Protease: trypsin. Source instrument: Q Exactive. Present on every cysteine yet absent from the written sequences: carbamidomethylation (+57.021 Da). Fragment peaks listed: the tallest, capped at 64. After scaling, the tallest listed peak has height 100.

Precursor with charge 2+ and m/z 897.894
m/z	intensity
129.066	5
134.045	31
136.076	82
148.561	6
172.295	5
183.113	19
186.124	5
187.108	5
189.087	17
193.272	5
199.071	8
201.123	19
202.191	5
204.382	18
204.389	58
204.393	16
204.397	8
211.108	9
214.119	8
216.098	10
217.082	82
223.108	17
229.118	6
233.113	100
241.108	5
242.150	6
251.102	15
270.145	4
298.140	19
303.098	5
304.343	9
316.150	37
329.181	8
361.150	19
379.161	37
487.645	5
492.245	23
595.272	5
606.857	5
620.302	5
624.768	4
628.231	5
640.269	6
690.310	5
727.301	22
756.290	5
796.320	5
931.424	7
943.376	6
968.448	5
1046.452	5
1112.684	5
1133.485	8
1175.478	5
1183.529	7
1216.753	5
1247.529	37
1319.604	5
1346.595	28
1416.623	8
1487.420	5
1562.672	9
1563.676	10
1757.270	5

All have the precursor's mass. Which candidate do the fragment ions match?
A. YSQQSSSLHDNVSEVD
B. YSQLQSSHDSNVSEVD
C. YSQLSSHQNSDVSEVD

B (YSQLQSSHDSNVSEVD).

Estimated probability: 0.99
Annotated peaks: {"y1": 134.045, "y2": 233.113, "y11": 1175.478, "y13": 1416.623, "b2": 251.102, "b3": 379.161, "b4": 492.245, "b5": 620.302, "b8": 931.424, "b9": 1046.452, "b10": 1133.485, "b11": 1247.529, "b12": 1346.595, "b14": 1562.672, "b3-H2O": 361.150, "b6-NH3": 690.310, "a2": 223.108, "internal NV-CO": 186.124, "internal VS": 187.108, "internal SE-CO": 189.087, "internal SE-H2O": 199.071, "internal EV-CO": 201.123, "internal EV-H2O": 211.108, "internal NV": 214.119, "internal SQ": 216.098, "internal SE": 217.082, "internal EV": 229.118, "internal QL": 242.150, "internal VSE-H2O": 298.140, "internal VSE": 316.150, "internal SQL": 329.181, "Imm-Y": 136.076, "b14 13C": 1563.676}